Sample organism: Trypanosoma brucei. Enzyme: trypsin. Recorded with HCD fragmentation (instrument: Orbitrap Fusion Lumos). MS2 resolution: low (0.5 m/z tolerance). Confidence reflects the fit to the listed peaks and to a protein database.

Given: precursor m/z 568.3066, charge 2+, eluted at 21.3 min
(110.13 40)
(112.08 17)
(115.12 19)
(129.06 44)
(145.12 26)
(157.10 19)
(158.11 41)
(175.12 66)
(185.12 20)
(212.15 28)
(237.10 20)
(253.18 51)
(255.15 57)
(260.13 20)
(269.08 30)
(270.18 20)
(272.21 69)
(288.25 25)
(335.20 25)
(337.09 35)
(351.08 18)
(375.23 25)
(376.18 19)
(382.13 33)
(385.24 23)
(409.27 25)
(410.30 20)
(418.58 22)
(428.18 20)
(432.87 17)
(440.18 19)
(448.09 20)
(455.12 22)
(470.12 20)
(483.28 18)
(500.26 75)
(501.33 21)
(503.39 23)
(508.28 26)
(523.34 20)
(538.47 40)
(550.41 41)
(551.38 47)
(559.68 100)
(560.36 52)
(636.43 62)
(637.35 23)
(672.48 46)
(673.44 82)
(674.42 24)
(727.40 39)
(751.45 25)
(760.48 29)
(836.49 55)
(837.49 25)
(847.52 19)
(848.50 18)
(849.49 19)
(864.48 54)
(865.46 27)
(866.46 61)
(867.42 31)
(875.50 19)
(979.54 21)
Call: LRDDLNHPR [99%]
Elemental formula: C47H78N18O15 | Precursor error: +8.1 ppm | Explained intensity: 43% | Cleavages seen: 7 of 8 | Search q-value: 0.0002 | Source protein: Uncharacterized protein (Tb06.28P18.1040, Q585M2) | Location: 133-141 | Taxon: Trypanosoma brucei | Observed mass: 1134.599 Da | Residues the ladder does not order: L1-R2
Fragment annotation: y(1) = 175.12, y(2) = 272.21, y(3) = 409.27, y(4) = 523.34, y(5) = 636.43, y(6) = 751.45, y(7) = 866.46, b(2) = 270.18, b(3) = 385.24, b(4) = 500.26, b(6) = 727.40, b(7) = 864.48, b(7)++ = 432.87, y(1)-H2O = 157.10, b(2)-NH3 = 253.18, b(4)-NH3 = 483.28, b(7)-NH3 = 847.52, precursor-H2O++ = 559.68, imm. H = 110.13, b(4) 13C = 501.33, y(5) 13C = 637.35, b(7) 13C = 865.46, y(7) 13C = 867.42